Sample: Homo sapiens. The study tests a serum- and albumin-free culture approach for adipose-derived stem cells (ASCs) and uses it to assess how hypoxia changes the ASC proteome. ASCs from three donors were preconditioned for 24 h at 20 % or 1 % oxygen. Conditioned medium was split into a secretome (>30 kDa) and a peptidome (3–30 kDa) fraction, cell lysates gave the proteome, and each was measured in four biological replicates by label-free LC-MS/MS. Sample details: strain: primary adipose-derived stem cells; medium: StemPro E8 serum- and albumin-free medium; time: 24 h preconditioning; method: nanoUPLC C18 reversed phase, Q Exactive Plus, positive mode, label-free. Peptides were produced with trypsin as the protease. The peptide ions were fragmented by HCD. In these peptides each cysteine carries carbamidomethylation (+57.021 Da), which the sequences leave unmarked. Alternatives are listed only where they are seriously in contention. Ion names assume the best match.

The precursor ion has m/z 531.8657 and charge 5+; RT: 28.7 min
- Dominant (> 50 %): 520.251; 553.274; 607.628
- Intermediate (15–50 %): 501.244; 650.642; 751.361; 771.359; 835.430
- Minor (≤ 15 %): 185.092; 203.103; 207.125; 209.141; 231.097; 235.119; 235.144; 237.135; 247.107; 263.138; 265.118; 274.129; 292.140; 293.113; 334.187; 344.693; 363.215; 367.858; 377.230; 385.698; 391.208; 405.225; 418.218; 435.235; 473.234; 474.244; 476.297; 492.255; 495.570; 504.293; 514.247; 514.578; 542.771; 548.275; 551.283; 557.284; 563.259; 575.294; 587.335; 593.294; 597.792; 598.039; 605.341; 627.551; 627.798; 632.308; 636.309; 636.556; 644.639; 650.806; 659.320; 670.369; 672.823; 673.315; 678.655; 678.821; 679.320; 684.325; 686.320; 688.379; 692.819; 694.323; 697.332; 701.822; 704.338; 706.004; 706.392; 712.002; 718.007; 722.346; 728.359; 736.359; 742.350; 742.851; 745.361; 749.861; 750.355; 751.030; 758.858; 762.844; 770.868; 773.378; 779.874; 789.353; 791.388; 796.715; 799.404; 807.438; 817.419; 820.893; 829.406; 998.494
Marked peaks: 563.26 = y4, 789.35 = y6 +PE, 473.23 = y7^2 +R, 551.28 = y8^2 +R, 367.86 = y8^3, 659.32 = y10^2 +SE, 751.36 = y12^2 +PS, 501.24 = y12^3, 779.87 = y13^2 +G, 520.25 = y13^3, 829.41 = y14^2 +V, 553.27 = y14^3, 607.63 = y15^3 +Y, 650.64 = y16^3 +E, 684.33 = y17^3 +T, 718.01 = y18^3 +T, 751.03 = y19^3 +V, 796.72 = y20^3 +H, 405.23 = b4, 504.29 = b5 +V, 605.34 = b6 +T, 706.39 = b7 +T, 835.43 = b8 +E, 418.22 = b8^2, 998.49 = b9 +Y, 542.77 = y8-NH3^2, 650.81 = y10-NH3^2, 694.32 = y11-NH3^2, 742.35 = y12-H2O^2, 742.85 = y12-NH3^2, 770.87 = y13-H2O^2, 820.89 = y14-NH3^2, 587.34 = b6-H2O, 688.38 = b7-H2O, 344.69 = b7-H2O^2, 817.42 = b8-H2O, 377.23 = a4, 476.30 = a5, 807.44 = a8, 185.09 = int. PS, 203.10 = int. TT, 207.13 = int. PH-CO, 209.14 = int. HV-CO, 231.10 = int. TE, 235.12 = int. PH, 235.14 = int. YV-CO, 237.14 = int. HV, 263.14 = int. YV, 265.12 = int. EY-CO, 292.14 = int. GPH, 293.11 = int. EY, 334.19 = int. PHV, 391.21 = int. GPHV, 435.24 = int. PHVT
Proposed peptides:
1. LGPHVTTEYVGPSSERRPEVCER | 99%
PTMs: only the fixed ones | Calculated mass: 2654.2871 Da | Precursor mass error: +1.9 ppm | Cleavages seen: 14 of 22 | Protein match: Thrombospondin-2 (THBS2, P35442) | Residues: 246-268 | Species: Homo sapiens | Residues whose order the peaks leave open: L1-P3, P12-S13, S14-E15, P18-E19, V20-R23